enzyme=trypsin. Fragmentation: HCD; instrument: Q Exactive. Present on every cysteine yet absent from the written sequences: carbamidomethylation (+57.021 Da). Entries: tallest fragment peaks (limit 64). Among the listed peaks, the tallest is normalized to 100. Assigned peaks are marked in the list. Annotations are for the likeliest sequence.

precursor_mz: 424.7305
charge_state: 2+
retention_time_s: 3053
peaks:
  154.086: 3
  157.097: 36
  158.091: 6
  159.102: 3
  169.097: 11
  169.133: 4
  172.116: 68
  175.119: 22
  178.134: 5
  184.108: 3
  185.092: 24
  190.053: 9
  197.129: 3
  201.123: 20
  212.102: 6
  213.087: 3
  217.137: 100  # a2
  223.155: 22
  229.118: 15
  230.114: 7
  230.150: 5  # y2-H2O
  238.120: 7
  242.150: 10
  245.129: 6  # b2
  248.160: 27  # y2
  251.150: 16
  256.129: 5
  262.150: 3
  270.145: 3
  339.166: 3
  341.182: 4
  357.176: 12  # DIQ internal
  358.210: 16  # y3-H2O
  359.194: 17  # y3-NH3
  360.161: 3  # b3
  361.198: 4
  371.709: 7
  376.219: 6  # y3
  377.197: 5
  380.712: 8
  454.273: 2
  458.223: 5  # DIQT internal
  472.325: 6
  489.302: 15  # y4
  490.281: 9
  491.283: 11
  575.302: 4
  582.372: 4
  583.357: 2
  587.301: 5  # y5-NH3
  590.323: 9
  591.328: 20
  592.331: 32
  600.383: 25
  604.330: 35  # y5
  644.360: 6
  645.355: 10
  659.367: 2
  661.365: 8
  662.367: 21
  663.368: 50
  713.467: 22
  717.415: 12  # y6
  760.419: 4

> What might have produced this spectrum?
MIDIQTK (very high)

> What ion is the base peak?
m/z 217.137 is due to a2, that is, the first 2 residues (MI), charge 1+, minus CO.

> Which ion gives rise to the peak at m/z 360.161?
At m/z 360.161 the ion is b3, which denotes the first 3 residues (MID), charge 1+.

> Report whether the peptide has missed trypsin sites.
None present.